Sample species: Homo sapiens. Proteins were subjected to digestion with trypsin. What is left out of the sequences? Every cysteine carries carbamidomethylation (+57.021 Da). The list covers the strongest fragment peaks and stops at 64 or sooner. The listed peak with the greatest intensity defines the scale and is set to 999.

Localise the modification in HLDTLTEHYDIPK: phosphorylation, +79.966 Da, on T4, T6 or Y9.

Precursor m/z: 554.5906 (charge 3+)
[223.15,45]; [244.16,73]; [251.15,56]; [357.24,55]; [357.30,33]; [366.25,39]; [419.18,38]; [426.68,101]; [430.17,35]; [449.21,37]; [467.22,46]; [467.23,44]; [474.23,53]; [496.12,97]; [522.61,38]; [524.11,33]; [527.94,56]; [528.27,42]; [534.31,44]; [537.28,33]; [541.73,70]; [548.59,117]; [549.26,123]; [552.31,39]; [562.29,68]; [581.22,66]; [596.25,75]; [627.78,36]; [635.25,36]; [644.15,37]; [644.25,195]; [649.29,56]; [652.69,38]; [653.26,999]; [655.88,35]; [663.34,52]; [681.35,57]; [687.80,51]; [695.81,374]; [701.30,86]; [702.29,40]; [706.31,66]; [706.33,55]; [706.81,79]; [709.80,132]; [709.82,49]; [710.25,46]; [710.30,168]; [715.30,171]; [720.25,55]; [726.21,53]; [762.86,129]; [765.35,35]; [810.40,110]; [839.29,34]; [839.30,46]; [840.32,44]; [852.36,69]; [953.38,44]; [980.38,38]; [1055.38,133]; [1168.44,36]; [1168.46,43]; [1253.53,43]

Compatible with y6²⁺ at 426.68, y5 at 715.30 and b7 at 810.40: Y9. Not compatible: T6. The assignment to Y9 agrees with y6²⁺ at 426.68, y5 at 715.30 and b7 at 810.40, while the assignment to T4 does not. Result: site Y9, HLDTLTEHY[Phospho]DIPK.

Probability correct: 0.99
Marked peaks:
653.26 b10²⁺
644.25 b10-H2O²⁺
715.30 y5
710.30 b11²⁺+i
709.80 b11²⁺
762.86 y12²⁺
548.59 parent-H2O³⁺
810.40 b7
426.68 y6²⁺
496.12 int(HY[Phospho]D)
706.81 y11²⁺+i
244.16 y2
541.73 y8²⁺
852.36 y6
562.29 b5-H2O
706.31 y11²⁺
681.35 b6
251.15 b2
357.24 y3
474.23 b8²⁺
663.34 b6-H2O
467.22 b4
223.15 a2
449.21 b4-H2O